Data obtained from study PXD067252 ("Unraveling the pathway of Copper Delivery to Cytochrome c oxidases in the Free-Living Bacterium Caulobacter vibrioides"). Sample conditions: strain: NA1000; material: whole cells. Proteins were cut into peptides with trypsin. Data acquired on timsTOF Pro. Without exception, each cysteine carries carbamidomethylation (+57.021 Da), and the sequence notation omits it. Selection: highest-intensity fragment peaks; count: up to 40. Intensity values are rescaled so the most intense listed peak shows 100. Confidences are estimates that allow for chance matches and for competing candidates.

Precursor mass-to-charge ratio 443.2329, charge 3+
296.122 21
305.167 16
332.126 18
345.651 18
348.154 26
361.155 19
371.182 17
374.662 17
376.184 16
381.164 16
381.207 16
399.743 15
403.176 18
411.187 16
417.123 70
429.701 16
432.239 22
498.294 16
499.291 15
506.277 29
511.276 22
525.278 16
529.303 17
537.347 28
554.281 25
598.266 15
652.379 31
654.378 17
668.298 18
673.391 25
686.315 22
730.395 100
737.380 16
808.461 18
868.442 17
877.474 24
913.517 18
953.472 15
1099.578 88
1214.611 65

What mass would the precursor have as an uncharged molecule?
(m/z − 1.00728) × 3 = 1326.677 Da.

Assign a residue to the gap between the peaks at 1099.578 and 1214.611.
The gap comes to 115.033. The residue that fits is aspartate (D), residue mass 115.027.

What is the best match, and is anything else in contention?
LDGEDLRPLGDK
P(correct): 0.99

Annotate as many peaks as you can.
ion	m/z
y7++	399.74
y4	432.24
b10-NH3++	525.28
y5	529.30
y8	913.52
y10	1099.58
y11	1214.61